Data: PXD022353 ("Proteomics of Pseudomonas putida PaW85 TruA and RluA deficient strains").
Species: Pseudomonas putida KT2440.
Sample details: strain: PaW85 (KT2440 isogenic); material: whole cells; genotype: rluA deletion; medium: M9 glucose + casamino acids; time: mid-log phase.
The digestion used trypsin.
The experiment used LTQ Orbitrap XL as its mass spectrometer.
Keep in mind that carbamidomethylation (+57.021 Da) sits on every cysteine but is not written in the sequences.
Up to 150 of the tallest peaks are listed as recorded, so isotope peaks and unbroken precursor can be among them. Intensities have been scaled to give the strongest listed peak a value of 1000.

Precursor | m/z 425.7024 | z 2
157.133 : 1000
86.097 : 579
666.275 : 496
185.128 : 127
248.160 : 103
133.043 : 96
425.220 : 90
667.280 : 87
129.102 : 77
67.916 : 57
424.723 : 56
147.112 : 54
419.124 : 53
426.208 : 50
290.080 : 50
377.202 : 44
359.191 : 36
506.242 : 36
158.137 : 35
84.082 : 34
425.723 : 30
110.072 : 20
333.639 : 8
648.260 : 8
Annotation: immonium K-NH3 = 84.082; immonium L/I = 86.097; y1-H2O = 129.102; immonium C(cam) = 133.043; y1 = 147.112; a2 = 157.133; a2 M+1 = 158.137; b2 = 185.128; y2 = 248.160; internal CE = 290.080; y5++ = 333.639; y3-H2O = 359.191; y3 = 377.202; internal CEE = 419.124; y4 = 506.242; y5-H2O = 648.260; y5 = 666.275; y5 M+1 = 667.280
ID: AICEETK (confidence 99%)
Modified residues: only the fixed ones; Calculated mass: 849.3902 Da; Precursor mass error: +0.0 ppm; Matched intensity: 91%; Cleavages seen: 5 of 6; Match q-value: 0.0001; Observed mass: 849.390 Da; Order not fixed by the main ion series: A1-I2